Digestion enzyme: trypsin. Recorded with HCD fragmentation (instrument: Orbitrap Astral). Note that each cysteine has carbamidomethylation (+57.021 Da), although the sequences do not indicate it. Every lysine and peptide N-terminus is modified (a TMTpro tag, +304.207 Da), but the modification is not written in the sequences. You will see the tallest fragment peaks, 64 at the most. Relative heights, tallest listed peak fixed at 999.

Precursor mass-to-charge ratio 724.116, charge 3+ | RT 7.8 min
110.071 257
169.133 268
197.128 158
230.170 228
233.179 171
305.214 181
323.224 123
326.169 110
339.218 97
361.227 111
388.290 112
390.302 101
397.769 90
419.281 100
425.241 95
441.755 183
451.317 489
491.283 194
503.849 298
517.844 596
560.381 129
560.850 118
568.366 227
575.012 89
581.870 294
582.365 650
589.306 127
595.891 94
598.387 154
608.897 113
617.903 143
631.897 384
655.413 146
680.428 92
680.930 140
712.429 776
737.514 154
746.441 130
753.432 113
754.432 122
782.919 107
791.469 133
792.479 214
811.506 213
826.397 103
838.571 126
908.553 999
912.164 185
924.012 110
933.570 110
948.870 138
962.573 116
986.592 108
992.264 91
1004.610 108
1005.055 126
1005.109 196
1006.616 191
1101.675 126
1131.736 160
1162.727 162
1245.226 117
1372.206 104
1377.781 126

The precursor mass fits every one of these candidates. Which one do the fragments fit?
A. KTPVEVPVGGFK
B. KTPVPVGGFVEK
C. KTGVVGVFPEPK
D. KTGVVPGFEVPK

A
b and y ions matched: 12 for A, 5 for B, 3 for C and 4 for D.

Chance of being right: 0.99
Ion assignments:
451.317	y(1)
598.387	y(2)
655.413	y(3)
712.429	y(4)
811.506	y(5)
908.553	y(6)
737.514	b(1)
838.571	b(2)
517.844	b(4)²⁺
582.365	b(5)²⁺
631.897	b(6)²⁺
680.428	b(7)²⁺
326.169	PVE internal
425.241	PVEV internal
305.214	intact tag
680.930	b(7)²⁺ isotope